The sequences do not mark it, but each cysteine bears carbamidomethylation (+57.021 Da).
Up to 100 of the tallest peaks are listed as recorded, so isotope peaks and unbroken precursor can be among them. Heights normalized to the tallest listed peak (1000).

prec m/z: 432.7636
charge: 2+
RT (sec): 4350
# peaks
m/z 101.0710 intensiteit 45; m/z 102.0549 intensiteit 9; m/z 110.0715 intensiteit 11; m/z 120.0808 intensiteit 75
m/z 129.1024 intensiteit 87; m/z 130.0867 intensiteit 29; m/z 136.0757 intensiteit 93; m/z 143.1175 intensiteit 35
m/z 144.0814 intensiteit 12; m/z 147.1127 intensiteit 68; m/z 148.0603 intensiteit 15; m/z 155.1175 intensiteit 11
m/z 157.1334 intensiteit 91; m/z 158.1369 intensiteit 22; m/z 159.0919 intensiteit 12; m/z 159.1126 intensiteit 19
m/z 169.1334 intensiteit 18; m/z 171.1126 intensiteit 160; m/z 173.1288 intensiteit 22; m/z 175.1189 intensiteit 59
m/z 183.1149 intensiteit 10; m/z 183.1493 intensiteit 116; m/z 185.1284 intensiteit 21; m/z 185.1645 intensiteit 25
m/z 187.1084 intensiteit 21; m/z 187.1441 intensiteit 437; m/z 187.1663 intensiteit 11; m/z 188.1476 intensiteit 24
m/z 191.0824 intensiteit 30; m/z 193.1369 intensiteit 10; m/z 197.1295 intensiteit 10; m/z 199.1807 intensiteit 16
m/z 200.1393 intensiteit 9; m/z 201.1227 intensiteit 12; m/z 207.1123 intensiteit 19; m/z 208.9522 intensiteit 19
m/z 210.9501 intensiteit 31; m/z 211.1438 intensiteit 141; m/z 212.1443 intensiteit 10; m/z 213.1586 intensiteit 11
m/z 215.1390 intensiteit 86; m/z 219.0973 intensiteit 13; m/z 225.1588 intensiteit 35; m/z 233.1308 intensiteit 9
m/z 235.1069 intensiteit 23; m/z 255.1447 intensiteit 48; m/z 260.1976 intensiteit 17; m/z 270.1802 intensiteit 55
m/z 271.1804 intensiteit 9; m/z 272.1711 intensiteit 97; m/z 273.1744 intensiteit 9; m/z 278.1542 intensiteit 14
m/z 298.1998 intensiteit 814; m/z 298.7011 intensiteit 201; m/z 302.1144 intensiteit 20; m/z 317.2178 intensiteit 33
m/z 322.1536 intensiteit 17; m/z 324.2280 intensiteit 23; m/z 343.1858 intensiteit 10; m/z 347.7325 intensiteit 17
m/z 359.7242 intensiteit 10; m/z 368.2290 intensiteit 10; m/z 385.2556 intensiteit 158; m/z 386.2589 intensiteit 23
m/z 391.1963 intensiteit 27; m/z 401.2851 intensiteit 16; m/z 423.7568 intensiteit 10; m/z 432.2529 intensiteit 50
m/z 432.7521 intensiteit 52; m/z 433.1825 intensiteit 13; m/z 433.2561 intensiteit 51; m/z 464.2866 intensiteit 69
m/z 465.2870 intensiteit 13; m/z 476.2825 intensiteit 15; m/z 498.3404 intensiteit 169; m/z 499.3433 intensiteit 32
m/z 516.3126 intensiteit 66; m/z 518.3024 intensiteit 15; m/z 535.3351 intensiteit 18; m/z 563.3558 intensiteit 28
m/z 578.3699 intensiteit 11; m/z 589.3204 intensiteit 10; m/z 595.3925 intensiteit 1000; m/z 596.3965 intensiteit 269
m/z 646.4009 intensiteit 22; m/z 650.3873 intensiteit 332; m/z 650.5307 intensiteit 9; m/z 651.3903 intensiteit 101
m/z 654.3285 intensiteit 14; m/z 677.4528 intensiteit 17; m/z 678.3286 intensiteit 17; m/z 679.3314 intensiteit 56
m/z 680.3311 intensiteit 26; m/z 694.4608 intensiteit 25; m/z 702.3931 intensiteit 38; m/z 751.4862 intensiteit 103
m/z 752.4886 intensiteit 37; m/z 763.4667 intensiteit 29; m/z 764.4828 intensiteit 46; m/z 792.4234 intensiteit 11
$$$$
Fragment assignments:
  147.11 y(1)
  260.20 y(2)
  317.22 y(3)
  464.29 y(4)
  563.36 y(5)
  650.39 y(6)
  763.47 y(7)
  215.14 b(2)
  129.10 y(1)-18
  130.09 y(1)-17
  197.13 b(2)-18
  187.14 a(2)
  423.76 precursor-18^2
  391.20 int SVFG
  120.08 imm. F
  188.15 a(2) isotope
  465.29 y(4) isotope
  651.39 y(6) isotope
Matches:
1. TLSVFGLK, 99%
Precursor mass error: +1.1 ppm
Source protein: Histidine--tRNA ligase (hisS, A0A6N2VE59)
Residues: 276-283
Protein's organism: Bacteroides intestinalis
Precursor neutral mass: 863.513 Da
Residues whose order the peaks leave open: none
Likely also present: LGVPLIPR, charge 2, m/z 432.79; its peaks: b(2) 171.11, y(1) 175.12, b(3) 270.18, y(2) 272.17, y(3) 385.26, y(4) 498.34, y(5) 595.39, y(6) 694.46, y(7) 751.49

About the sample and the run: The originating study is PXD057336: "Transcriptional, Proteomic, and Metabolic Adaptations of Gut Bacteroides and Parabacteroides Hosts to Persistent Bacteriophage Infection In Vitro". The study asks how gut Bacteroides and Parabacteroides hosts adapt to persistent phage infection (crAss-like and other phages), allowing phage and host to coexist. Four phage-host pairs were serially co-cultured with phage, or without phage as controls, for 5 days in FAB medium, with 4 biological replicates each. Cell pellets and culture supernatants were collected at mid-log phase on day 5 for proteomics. The peptides come from proteins digested with trypsin. MS2 spectra: HCD, acquired on Orbitrap Exploris 480.